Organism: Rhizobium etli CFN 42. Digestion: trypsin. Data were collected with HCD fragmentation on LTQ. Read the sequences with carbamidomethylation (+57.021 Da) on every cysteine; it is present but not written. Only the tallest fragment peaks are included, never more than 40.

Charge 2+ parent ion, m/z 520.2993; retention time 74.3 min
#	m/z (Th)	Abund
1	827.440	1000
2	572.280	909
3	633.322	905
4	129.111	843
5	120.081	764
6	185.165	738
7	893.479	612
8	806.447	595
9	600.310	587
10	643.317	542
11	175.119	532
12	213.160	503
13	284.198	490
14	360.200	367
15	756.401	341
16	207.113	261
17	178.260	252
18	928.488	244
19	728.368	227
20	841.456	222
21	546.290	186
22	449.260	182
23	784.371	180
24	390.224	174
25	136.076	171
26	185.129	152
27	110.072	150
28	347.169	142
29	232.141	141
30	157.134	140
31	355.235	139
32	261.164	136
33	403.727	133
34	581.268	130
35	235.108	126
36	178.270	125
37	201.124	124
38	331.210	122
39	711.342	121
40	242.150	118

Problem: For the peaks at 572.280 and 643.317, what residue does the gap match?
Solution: With a residue mass of 71.037, alanine (A) matches the gap of 71.037.

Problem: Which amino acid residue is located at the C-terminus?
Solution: That is arginine (R).

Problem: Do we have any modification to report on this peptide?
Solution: None.

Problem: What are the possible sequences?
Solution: LVALAPDAGGR
Est. probability: 0.99

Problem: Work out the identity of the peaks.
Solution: 827.440 y9; 572.280 y6; 185.165 a2; 643.317 y7; 175.119 y1; 213.160 b2; 284.198 b3; 360.200 y4; 756.401 y8; 185.129 internal-AL; 232.141 y2; 157.134 internal-AL-CO; 355.235 internal-VALA
Looks chimeric with: ISLQGPDGVR/2 at m/z 521.29, with 201.124 b2; 331.210 y3; 600.310 y6; 728.368 y7; 841.456 y8; 928.488 y9